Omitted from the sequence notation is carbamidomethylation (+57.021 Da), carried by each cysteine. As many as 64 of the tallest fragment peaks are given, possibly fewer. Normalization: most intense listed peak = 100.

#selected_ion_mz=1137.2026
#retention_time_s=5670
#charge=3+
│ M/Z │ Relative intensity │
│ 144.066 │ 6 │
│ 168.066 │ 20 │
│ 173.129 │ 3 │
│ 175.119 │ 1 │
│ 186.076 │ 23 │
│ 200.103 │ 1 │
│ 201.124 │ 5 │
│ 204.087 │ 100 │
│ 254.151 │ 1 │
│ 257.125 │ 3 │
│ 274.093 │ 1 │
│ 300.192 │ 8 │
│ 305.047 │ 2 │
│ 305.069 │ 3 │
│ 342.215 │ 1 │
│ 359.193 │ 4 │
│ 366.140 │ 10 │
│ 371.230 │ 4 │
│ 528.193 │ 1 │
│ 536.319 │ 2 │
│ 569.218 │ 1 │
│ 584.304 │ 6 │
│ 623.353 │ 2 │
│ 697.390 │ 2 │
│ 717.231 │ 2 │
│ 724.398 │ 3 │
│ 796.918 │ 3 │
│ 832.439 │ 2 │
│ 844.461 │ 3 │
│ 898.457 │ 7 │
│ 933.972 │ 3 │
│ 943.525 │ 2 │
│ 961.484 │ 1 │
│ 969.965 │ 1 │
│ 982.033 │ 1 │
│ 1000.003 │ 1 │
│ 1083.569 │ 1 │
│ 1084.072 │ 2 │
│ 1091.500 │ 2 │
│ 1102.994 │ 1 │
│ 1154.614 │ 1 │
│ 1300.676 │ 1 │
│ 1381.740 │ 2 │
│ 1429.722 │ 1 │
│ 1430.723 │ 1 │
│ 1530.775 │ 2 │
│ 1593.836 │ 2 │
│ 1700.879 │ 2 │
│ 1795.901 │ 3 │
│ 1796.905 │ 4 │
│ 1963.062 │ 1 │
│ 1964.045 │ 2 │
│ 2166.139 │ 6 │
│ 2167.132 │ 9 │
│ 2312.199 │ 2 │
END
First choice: TVVAPSTEGGLN(HexNAc4Hex3Fuc1)LTSTFLR as its M+2 isotope
How sure: fairly high
Modified residues: an N-glycan of composition HexNAc4Hex3Fuc1 on N12
Molecular formula: C142H235N27O68
Residues the ladder does not order: T1-V2, P5-L13, T16-L18
Fragment annotation:
204.087 → oxonium HexNAc
186.076 → oxonium HexNAc-H2O
168.066 → oxonium HexNAc-2H2O
366.140 → oxonium HexHexNAc
2167.132 → Y1 iso1
300.192 → b3
144.066 → oxonium HexNAc fragment
2166.139 → Y1
201.124 → b2
371.230 → b4
173.129 → a2
796.918 → y15^2
724.398 → y6
1084.072 → Y1^2 iso1
536.319 → y4
2312.199 → Y1+Fuc
623.353 → y5
832.439 → y16^2
175.119 → y1
982.033 → Y0^2
1083.569 → Y1^2
528.193 → oxonium Hex2HexNAc
1963.062 → Y0

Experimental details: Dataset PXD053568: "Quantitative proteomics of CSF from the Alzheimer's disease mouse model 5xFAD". The sample under study is from Mus musculus. Sample conditions: material: cerebrospinal fluid. Digestion was done with trypsin. Acquisition details: instrument Q Exactive HF, fragmentation HCD.